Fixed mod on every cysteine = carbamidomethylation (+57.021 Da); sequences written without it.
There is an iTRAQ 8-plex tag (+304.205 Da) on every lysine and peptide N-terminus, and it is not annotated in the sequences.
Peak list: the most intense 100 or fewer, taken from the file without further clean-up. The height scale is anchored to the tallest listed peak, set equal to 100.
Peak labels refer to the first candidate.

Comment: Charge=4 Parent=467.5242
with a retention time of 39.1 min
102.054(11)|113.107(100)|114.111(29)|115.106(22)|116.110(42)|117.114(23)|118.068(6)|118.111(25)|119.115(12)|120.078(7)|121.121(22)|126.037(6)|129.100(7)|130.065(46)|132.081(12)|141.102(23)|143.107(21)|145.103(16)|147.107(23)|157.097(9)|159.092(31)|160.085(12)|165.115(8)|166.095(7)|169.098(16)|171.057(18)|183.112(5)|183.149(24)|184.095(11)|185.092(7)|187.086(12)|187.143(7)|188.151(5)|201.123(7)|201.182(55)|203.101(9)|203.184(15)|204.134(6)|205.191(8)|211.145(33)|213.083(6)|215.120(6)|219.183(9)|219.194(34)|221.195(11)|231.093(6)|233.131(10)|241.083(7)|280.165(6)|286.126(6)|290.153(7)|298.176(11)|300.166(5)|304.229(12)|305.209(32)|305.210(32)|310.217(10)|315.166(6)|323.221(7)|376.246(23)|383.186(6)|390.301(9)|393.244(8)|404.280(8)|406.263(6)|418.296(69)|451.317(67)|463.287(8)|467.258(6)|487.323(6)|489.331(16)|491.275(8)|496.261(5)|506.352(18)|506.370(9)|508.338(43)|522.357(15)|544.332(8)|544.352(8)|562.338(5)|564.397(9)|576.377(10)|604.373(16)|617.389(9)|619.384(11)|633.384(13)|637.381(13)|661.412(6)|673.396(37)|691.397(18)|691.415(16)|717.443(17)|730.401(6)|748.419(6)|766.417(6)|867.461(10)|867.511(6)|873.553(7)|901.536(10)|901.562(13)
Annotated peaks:
y1: 451.317
y2: 508.338
y3: 637.381
y4: 766.417
y5: 867.461
b1: 418.296
b2: 604.373
b3: 691.415
b5: 901.536
y4-H2O: 748.419
b3-H2O: 673.396
a1: 390.301
a2: 576.377
a5: 873.553
internal SPL-H2O: 280.165
internal SPL: 298.176
E immonium: 102.054
W immonium: 159.092
cleaved tag: 305.210
tag reporter: 113.107
tag reporter: 114.111
tag reporter: 115.106
tag reporter: 116.110
tag reporter: 117.114
tag reporter: 118.111
tag reporter: 119.115
tag reporter: 121.121
Possible peptides: {"IWSPLVTEEGK": "very high"}
Modifications: only the fixed ones
Elemental formula: C72[13C]14H139N19[15N]2O24
Calculated mass: 1866.0712 Da
Explained intensity: 43%
Bonds covered: 9 of 10
Source protein: PDZ and LIM domain protein 1 (Pdlim1, O70400)
Protein positions: 88-98
Organism: Mus musculus
Measured neutral mass: 1866.068 Da
Order taken from the database: P4-L5

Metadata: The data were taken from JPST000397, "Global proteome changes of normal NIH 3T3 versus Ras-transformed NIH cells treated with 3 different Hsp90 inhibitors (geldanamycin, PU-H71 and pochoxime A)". The material is from Mus musculus. Recorded for this sample: material: cultured fibroblast cells; time: 24 h treatment; medium: DMEM with 10% fetal bovine serum; mixed in run: normal NIH-3T3 and Ras-transformed NIH-3T3 cells treated with vehicle (DMSO), geldanamycin, PU-H71 or pochoxime A. Enzymatic digestion was performed using trypsin. Instrument of acquisition: TripleTOF 5600.